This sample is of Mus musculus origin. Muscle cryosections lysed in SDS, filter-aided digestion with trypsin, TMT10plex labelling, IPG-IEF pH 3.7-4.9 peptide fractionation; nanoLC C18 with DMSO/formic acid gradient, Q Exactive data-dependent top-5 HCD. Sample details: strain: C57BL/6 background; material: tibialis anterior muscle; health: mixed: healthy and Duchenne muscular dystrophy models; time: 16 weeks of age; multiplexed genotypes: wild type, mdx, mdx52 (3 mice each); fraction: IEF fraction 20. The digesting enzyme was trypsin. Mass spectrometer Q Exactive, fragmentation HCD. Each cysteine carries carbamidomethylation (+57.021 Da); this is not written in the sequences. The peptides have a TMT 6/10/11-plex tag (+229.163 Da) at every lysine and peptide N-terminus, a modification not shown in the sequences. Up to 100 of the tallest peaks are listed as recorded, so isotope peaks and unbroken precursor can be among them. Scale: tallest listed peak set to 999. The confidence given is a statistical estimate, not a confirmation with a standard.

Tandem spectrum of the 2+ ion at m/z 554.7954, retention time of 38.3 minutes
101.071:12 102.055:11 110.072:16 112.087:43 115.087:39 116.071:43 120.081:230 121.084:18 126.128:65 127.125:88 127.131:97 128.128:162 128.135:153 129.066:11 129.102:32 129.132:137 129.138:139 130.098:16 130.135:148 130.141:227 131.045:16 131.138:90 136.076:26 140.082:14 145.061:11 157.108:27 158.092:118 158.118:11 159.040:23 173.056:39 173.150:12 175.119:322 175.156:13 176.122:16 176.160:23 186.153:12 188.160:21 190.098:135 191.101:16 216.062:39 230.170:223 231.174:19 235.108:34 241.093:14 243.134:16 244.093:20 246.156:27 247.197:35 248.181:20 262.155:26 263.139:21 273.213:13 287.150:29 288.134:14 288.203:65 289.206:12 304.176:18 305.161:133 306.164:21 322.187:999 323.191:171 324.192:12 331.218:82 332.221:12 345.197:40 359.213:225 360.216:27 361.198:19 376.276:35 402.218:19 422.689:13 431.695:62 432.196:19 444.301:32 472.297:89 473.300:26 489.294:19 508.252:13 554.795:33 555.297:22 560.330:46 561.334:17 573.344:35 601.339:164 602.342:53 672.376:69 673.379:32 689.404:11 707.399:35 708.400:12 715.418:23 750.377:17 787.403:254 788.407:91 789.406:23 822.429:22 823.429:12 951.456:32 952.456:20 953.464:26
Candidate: ELEADFR (0.98)
Mods: only the fixed ones | Formula: C46[13C]4H78N11[15N]O16 | Calculated mass: 1107.5763 Da | Error: -0.1 ppm | From protein: Conserved oligomeric Golgi complex subunit 4 (Cog4, Q8R1U1) | Taxon: Mus musculus | Measured neutral mass: 1107.576 Da
Ion assignments: 175.119 = y1 | 322.187 = y2 | 508.252 = y4 | 750.377 = y6 | 359.213 = b1 | 472.297 = b2 | 601.339 = b3 | 672.376 = b4 | 787.403 = b5 | 157.108 = y1-H2O | 158.092 = y1-NH3 | 304.176 = y2-H2O | 305.161 = y2-NH3 | 331.218 = a1 | 444.301 = a2 | 573.344 = a3 | 554.795 = parent++ | 243.134 = internal LE | 102.055 = imm E | 112.087 = imm R-NH3 | 120.081 = imm F | 230.170 = tag ion | 126.128 = reporter | 127.125 = reporter | 127.131 = reporter | 128.128 = reporter | 128.135 = reporter | 129.132 = reporter | 129.138 = reporter | 130.135 = reporter | 130.141 = reporter | 131.138 = reporter | 121.084 = imm F 13C | 176.122 = y1 13C | 231.174 = tag ion 13C | 306.164 = y2-NH3 13C | 323.191 = y2 13C | 324.192 = y2 13C2 | 332.221 = a1 13C | 360.216 = b1 13C | 473.300 = b2 13C | 555.297 = parent++ 13C | 602.342 = b3 13C | 673.379 = b4 13C | 788.407 = b5 13C | 789.406 = b5 13C2